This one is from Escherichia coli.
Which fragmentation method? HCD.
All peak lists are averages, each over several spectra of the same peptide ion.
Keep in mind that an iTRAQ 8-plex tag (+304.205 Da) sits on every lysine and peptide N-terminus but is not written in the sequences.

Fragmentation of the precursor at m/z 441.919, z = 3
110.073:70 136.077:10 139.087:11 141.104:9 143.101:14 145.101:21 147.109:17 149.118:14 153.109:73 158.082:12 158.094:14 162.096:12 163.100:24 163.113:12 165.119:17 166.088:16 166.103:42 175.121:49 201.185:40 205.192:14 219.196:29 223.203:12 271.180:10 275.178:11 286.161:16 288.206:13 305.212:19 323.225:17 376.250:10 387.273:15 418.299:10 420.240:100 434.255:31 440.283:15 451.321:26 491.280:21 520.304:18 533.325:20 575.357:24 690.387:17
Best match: DLTDSTVLR (99%)
Formula: C49[13C]7H98N15[15N]O20
Theoretical neutral mass: 1322.7348 Da
Protein match: Adenylosuccinate lyase (purB, P0AB89)
Taxon: Escherichia coli
Peak labels: 175.121 -> y1, 288.206 -> y2, 387.273 -> y3, 575.357 -> y5, 690.387 -> y6, 420.240 -> b1, 533.325 -> b2, 158.094 -> y1-NH3, 271.180 -> y2-NH3, 305.212 -> tag ion